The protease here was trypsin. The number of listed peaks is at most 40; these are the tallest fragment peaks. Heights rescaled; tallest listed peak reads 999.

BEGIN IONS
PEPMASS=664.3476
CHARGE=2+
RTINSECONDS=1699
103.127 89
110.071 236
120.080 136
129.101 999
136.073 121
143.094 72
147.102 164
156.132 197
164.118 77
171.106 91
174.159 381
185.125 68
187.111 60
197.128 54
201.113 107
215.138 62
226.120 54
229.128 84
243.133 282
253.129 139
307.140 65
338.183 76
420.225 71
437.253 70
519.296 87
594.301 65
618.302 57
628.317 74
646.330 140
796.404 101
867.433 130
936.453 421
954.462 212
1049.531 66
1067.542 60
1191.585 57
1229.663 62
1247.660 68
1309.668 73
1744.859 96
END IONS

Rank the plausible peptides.
  ISHVSTGGGASLEL (prob. 95%)
  LSHVSTGGGASLEL (prob. 5%)
Mass alone cannot separate the I and L versions.

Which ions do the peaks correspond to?
| m/z | ion |
|---|---|
| 646.33 | y7 |
| 338.18 | b3 |
| 437.25 | b4 |
| 796.40 | b9 |
| 867.43 | b10 |
| 954.46 | b11 |
| 1067.54 | b12 |
| 243.13 | y2-H2O |
| 936.45 | b11-H2O |
| 1049.53 | b12-H2O |
| 110.07 | immonium H |

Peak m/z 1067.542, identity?
The annotation at m/z 1067.542 is b12, which stands for the first 12 residues (ISHVSTGGGASL), charge 1+.